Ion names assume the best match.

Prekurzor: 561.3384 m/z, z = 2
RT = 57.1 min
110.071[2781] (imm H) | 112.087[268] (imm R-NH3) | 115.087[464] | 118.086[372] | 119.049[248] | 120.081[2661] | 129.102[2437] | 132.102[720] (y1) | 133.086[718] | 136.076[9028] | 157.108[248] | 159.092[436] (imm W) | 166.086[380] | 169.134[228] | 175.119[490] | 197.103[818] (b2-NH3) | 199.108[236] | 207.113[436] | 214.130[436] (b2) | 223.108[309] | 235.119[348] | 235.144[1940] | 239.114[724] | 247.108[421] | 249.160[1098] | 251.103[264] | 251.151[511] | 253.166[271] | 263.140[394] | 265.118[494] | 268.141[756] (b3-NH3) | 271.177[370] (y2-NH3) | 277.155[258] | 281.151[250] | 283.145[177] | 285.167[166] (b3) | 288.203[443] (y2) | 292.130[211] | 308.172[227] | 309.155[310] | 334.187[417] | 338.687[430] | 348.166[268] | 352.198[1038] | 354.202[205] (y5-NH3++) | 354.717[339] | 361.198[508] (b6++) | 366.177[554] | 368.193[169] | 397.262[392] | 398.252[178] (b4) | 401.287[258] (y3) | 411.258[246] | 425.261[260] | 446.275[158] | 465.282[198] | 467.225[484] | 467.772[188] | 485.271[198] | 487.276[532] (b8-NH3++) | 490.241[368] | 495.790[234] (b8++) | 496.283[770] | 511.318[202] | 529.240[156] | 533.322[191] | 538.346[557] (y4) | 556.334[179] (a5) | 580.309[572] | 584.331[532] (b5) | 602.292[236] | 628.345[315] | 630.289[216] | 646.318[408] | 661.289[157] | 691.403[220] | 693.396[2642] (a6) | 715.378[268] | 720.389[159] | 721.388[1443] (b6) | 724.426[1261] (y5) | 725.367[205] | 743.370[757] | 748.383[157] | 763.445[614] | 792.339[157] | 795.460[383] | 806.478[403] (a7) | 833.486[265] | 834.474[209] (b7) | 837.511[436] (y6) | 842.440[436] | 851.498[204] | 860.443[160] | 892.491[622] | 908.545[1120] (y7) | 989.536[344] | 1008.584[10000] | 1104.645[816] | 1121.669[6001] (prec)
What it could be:
1. GRALWHLRL - 0.99
Elemental formula: C52H84N18O10 | Calculated monoisotopic mass: 1120.6618 Da | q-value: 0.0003 | Precursor neutral mass: 1120.662 Da

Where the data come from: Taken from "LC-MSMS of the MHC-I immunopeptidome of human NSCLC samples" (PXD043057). Sample origin: Homo sapiens. Sample conditions: material: lung tumor tissue; clinical group: non-small cell lung carcinoma; extract: MHC class I immunoprecipitation (W6/32), eluted peptides. The experiment did not involve protease digestion of the sample. Tandem mass spectra were obtained on orbitrap.